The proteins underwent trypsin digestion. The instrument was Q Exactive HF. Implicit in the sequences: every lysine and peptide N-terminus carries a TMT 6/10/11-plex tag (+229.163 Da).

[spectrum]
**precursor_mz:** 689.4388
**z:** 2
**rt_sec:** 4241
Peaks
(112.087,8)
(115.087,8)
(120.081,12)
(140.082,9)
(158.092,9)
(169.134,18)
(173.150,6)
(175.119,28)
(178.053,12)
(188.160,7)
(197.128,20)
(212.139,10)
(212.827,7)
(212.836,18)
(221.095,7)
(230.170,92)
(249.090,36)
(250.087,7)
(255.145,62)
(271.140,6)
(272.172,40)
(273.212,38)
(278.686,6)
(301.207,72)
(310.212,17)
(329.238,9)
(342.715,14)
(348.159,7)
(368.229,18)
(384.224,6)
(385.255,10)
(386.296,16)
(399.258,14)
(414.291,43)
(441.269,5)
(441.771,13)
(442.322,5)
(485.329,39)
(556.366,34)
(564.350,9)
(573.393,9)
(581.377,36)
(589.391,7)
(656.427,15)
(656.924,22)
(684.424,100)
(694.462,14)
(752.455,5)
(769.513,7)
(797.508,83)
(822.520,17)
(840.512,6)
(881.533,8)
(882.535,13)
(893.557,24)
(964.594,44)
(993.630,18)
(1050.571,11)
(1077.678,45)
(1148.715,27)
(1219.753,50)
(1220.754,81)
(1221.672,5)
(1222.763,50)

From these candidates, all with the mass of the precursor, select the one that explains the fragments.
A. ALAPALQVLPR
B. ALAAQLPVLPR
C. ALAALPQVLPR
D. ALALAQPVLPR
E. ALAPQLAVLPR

ALAAQLPVLPR, choice B. Count the b and y ions that match: 10 for A, 16 for B, 12 for C, 12 for D and 10 for E.

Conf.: very strong, 99%
Peaks accounted for:
112.087 imm. R-NH3
158.092 y1-NH3
169.134 internal-PV-CO
175.119 y1
197.128 internal-PV
230.170 intact tag
255.145 y2-NH3
271.140 internal-AAQ
272.172 y2
273.212 a1
301.207 b1
310.212 internal-LPV
368.229 y3-NH3
384.224 internal-LAAQ
385.255 y3
386.296 a2
414.291 b2
485.329 b3
556.366 b4
564.350 y5-NH3
581.377 y5
656.427 a5
684.424 b5
694.462 y6
769.513 a6
797.508 b6
822.520 y7
893.557 y8
964.594 y9
993.630 b8
1077.678 y10